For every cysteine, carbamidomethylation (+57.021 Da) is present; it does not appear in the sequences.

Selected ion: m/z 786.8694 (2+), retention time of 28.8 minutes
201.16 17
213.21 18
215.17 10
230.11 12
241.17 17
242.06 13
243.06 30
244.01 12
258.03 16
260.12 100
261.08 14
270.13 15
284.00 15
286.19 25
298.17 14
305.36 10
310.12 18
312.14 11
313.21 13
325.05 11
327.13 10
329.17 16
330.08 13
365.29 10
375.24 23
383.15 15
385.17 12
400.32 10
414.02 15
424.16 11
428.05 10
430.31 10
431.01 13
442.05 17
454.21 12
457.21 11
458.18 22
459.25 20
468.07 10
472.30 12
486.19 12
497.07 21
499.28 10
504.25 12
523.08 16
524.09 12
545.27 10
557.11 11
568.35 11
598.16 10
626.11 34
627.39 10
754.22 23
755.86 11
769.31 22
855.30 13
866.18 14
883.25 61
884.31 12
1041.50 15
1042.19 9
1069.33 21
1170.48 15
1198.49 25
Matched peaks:
  260.12 y2
  375.24 y3
  504.25 y4
  286.19 b2
  383.15 b3
  497.07 b4
  626.11 b5
  754.22 b6
  883.25 b7
  1069.33 b8
  1198.49 b9
  243.06 y2-NH3
  486.19 y4-H2O
  866.18 b7-NH3
  258.03 a2
  598.16 a5
  884.31 b7 13C
Proposed peptide: REPNEQEWEDLK
Reliability: secure, 99%
Modified residues: none
Precursor error: +1.7 ppm
Matched intensity: 42%
Bonds covered: 9 of 11
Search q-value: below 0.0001
Source protein: Bifunctional purine biosynthesis protein PurH (purH, P12048)
Location: 393-404
Taxon: Bacillus subtilis

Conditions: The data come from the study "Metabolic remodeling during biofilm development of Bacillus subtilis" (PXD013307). Sample: Bacillus subtilis subsp. subtilis NCIB 3610 = ATCC 6051 = DSM 10. Experimental condition: strain: NCIB 3610; material: pellicle biofilm cells; time: 28 h. Digestion: trypsin. Fragmentation method: HCD. Expect fragment mass errors of up to 0.5 m/z.